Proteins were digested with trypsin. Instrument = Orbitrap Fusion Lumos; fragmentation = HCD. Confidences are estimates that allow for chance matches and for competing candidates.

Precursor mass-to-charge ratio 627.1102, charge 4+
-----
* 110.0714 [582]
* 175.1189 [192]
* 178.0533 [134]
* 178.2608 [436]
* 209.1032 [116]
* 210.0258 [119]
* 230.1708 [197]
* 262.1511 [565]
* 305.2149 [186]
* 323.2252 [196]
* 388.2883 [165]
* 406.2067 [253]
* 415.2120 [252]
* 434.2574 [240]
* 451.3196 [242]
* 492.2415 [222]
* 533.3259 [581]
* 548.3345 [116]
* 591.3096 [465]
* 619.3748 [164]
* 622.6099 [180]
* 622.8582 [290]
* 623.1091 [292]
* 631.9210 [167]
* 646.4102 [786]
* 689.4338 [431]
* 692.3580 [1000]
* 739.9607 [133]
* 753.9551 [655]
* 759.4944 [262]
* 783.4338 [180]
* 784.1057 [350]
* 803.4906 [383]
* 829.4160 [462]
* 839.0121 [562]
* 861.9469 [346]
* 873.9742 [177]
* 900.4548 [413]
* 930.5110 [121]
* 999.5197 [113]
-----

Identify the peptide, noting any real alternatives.
[TMTpro]-EVIIAK[TMTpro]DEVAHTVTESR
How sure: near certain

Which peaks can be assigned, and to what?
* 175.12 = y(1)
* 262.15 = y(2)
* 492.24 = y(4)
* 591.31 = y(5)
* 692.36 = y(6)
* 829.42 = y(7)
* 415.21 = y(7) 2+
* 900.45 = y(8)
* 999.52 = y(9)
* 873.97 = y(13) 2+
* 930.51 = y(14) 2+
* 434.26 = b(1)
* 533.33 = b(2)
* 646.41 = b(3)
* 759.49 = b(4)
* 631.92 = b(6) 2+
* 689.43 = b(7) 2+
* 753.96 = b(8) 2+
* 803.49 = b(9) 2+
* 839.01 = b(10) 2+
* 406.21 = y(7)-H2O 2+
* 622.61 = parent-H2O 4+
* 622.86 = parent-NH3 4+
* 209.10 = int. AH
* 548.33 = int. K[TMTpro]D
* 619.37 = int. AK[TMTpro]D
* 110.07 = immonium H
* 305.21 = intact tag
* 623.11 = parent-NH3 4+ 13C

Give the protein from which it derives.
RAC-beta serine/threonine-protein kinase (Akt2, Q60823), residues 186 to 202.

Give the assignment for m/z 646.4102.
The peak at m/z 646.4102 is the ion b(3), which here means the first 3 residues (EVI), charge 1+.

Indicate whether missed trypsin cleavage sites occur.
1; cleavage was missed after K6.

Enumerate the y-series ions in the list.
y1, y2, y4, y5, y6, y7, y8, y9, y13 and y14.